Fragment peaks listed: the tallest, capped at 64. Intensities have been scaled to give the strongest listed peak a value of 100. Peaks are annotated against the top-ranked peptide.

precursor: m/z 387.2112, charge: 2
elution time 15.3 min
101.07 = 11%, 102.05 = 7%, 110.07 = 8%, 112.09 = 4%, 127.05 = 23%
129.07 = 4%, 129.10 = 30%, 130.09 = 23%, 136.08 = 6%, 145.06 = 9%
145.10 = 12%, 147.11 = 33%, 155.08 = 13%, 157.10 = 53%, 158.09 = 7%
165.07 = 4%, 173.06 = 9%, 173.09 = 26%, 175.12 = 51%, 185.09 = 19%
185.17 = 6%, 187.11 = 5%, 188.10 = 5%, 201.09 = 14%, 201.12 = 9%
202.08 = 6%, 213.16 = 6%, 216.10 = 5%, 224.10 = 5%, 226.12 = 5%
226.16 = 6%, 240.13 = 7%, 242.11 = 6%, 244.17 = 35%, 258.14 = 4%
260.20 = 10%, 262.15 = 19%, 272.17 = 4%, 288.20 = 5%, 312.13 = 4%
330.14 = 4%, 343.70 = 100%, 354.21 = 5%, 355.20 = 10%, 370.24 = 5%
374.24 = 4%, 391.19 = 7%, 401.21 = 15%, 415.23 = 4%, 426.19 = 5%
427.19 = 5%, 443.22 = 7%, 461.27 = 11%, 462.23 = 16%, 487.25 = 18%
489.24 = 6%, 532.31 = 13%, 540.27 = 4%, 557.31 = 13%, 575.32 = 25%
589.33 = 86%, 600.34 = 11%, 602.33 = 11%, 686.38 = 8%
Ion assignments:
int GA-28	101.07
int GA	129.07
y1-18	129.10
y1-17	130.09
y1	147.11
int PG	155.08
a2	157.10
b2	185.09
int SN	202.08
int GAS	216.10
b3-18	224.10
int PGA	226.12
b3	242.11
y5-17^2	258.14
y2	260.20
int GASN	330.14
y7^2	343.70
y3	374.24
int PGASN	427.19
y4	461.27
y5	532.31
y6	589.33
y7	686.38
Best match: SPGASNLK
Certainty: 99%
PTMs: none
Precursor error: -0.1 ppm
Bond coverage: 7 of 7
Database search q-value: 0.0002
Measured neutral mass: 772.408 Da
Order taken from the database: none

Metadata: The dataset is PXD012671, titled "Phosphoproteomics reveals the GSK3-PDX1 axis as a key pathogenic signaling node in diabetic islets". The study covers Homo sapiens and Mus musculus. Conditions of this sample: material: pancreatic islets. Protease: trypsin. The instrument was Q Exactive, and the fragmentation method was HCD.